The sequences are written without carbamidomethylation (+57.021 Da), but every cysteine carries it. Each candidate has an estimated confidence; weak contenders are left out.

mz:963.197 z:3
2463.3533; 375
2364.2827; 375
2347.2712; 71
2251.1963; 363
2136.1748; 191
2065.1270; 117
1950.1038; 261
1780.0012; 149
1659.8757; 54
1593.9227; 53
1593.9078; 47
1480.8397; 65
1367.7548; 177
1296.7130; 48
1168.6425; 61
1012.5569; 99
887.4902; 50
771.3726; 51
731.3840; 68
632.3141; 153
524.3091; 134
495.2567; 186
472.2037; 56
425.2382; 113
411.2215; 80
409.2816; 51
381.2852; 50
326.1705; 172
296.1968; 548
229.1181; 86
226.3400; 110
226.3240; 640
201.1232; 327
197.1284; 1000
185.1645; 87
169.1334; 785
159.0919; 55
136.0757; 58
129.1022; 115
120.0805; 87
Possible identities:
- DIPVVIDADGLWLIAQRPALVHGYQK: 0.99
Mods: none; Elemental formula: C134H211N35O36; Backbone bonds with an ion: 17 of 25; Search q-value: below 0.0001; Source protein: ATP-dependent (S)-NAD(P)H-hydrate dehydratase (Naxd, D4AAT7); Organism: Rattus norvegicus; Stretches of unproven order: D1-I2, G10-L11, Q16-R17, P18-L20, G23-K26
Ions assigned:
* 495.2567 = y4
* 632.3141 = y5
* 731.3840 = y6
* 1012.5569 = y9
* 1296.7130 = y11
* 1367.7548 = y12
* 1480.8397 = y13
* 1593.9227 = y14
* 1780.0012 = y15
* 1950.1038 = y17
* 2065.1270 = y18
* 2136.1748 = y19
* 2251.1963 = y20
* 2364.2827 = y21
* 2463.3533 = y22
* 229.1181 = b2
* 326.1705 = b3
* 425.2382 = b4
* 524.3091 = b5
* 129.1022 = y1-H2O
* 2347.2712 = y21-NH3
* 201.1232 = a2
* 169.1334 = internal PV-CO
* 197.1284 = internal PV
* 296.1968 = internal PVV
* 409.2816 = internal IPVV
* 136.0757 = immonium Y
* 159.0919 = immonium W

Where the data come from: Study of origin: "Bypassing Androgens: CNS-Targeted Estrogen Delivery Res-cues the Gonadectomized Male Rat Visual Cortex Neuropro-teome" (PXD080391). The analysed material came from Rattus norvegicus. Digestion: trypsin. Acquisition instrument: Orbitrap Exploris 480.